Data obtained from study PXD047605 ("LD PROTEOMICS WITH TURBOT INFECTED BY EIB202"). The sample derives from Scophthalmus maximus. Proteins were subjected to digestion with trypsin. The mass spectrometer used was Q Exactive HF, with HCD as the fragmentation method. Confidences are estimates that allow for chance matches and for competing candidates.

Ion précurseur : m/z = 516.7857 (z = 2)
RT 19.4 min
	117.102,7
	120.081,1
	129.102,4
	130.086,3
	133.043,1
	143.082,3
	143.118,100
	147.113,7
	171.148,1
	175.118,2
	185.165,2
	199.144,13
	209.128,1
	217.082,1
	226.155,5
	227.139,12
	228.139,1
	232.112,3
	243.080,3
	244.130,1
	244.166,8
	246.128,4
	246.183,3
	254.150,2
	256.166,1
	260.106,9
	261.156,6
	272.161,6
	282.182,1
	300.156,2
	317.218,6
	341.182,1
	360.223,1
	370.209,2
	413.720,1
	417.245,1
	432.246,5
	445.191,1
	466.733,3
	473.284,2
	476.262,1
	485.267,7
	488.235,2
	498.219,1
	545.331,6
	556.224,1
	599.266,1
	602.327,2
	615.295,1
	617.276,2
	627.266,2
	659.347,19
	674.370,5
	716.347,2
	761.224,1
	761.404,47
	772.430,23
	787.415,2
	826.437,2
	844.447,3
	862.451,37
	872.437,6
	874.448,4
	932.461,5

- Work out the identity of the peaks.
  147.113 y1 +K | 246.183 y2 +V | 317.218 y3 +A | 432.246 y4 +D | 545.331 y5 +I | 674.370 y6 +E | 761.404 y7 +S | 862.451 y8 +T | 272.161 b2 +(+57.02)-LT | 488.235 b4 +SE | 716.347 b6 +ID | 129.102 y1-H2O | 130.086 y1-NH3 | 844.447 y8-H2O | 254.150 b2-H2O | 341.182 b3-H2O | 143.118 a1 | 244.166 a2 | 217.082 int SE | 300.156 int IDA | 445.191 int SEID

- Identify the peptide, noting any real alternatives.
  - (+57.02)-LTSEIDAVK (good, 85%)

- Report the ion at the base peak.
  m/z 143.118: a1, the first residue (L), charge 1+, minus CO.

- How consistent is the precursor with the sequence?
  That is an error of +6.7 ppm, since the calculated m/z is 516.7822.

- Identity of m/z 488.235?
  m/z 488.235 = b4; the first 4 residues (LTSE), charge 1+.